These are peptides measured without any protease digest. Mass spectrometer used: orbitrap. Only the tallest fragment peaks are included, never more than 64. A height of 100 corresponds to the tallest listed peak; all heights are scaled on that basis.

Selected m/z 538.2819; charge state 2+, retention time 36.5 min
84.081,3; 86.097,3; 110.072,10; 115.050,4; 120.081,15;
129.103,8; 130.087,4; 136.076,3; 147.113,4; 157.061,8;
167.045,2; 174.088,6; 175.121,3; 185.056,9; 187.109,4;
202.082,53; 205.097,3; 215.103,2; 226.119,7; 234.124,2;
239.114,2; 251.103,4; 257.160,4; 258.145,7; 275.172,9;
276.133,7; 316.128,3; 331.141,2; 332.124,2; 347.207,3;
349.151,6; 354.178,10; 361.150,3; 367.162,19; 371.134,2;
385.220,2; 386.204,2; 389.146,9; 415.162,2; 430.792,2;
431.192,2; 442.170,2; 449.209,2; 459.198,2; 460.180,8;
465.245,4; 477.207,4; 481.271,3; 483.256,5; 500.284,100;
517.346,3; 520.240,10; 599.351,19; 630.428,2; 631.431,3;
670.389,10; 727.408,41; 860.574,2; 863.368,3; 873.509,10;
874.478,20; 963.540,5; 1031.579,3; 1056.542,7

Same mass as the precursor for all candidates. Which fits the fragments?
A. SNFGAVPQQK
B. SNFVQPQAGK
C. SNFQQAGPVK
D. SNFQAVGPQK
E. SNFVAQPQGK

SNFGAVPQQK, choice A.

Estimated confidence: 99%
Fragment matches: 84.081 = immonium K-NH3 | 120.081 = immonium F | 129.103 = y_1-H2O | 130.087 = y_1-NH3 | 147.113 = y_1 | 174.088 = a_2 | 185.056 = b_2-NH3 | 202.082 = b_2 | 205.097 = FG internal | 226.119 = PQ internal | 257.160 = y_2-H2O | 258.145 = y_2-NH3 | 275.172 = y_2 | 276.133 = FGA internal | 331.141 = b_3-H2O | 332.124 = b_3-NH3 | 349.151 = b_3 | 354.178 = PQQ internal | 385.220 = y_3-H2O | 386.204 = y_3-NH3 | 389.146 = b_4-NH3 | 459.198 = b_5-H2O | 460.180 = b_5-NH3 | 477.207 = b_5 | 483.256 = y_4-NH3 | 500.284 = y_4 | 599.351 = y_5 | 670.389 = y_6 | 727.408 = y_7 | 874.478 = y_8